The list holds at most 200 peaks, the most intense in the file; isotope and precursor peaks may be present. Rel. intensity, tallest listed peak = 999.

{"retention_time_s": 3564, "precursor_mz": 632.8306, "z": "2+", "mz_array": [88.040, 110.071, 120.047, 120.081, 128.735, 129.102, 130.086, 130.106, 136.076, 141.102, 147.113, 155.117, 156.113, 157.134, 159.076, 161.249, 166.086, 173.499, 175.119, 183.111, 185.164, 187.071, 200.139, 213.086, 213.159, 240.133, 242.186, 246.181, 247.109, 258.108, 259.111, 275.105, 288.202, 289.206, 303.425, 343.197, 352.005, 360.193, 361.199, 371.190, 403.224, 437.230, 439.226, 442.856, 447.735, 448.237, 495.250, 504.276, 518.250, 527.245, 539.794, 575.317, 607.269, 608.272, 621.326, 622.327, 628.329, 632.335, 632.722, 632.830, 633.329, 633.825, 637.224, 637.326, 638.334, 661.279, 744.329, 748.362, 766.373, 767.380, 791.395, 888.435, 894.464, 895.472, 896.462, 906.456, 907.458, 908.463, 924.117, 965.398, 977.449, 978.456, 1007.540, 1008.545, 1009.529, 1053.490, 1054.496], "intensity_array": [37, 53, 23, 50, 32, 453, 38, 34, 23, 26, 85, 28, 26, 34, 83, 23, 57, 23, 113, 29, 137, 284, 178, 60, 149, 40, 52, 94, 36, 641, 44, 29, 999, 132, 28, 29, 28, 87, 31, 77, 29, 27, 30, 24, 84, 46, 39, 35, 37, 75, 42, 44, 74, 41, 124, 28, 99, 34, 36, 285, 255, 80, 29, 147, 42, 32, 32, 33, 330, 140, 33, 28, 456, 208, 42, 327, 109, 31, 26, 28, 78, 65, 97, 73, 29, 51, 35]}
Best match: DAAIKEYADLR
Estimated confidence: near certain
Lower-ranked matches: n/a
Mods: none | Calculated monoisotopic mass: 1263.6459 Da | Error: +0.6 ppm | Cleavages seen: 10 of 10 | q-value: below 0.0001 | Organism: Bacillus atrophaeus | Precursor neutral mass: 1263.647 Da
Annotated peaks:
y1	175.119
y2	288.202
y3	403.224
y5	637.326
y6	766.373
y7	894.464
y7(2+)	447.735
y8	1007.540
y8(2+)	504.276
y9(2+)	539.794
y10(2+)	575.317
b2	187.071
b3	258.108
b4	371.190
b6	628.329
b7	791.395
b9	977.449
y6-H2O	748.362
y7-NH3(2+)	439.226
a1	88.040
a2	159.076
a4	343.197
parent(2+)	632.830
int. IK	242.186
imm(Y)	136.076
b3 13C	259.111
y2 13C	289.206
y7(2+) 13C	448.237
parent(2+) 13C	633.329
parent(2+) 13C2	633.825
y5 13C	638.334
y6 13C	767.380
y7 13C	895.472
b9 13C	978.456
y8 13C	1008.545

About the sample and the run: The analysed material came from Bacillus atrophaeus ATCC 9372. The sample: strain: ATCC 9372; material: spores; extract: SDS-PAGE single band, trypsin digest. The enzyme used for digestion was trypsin. Acquisition instrument: Q Exactive HF.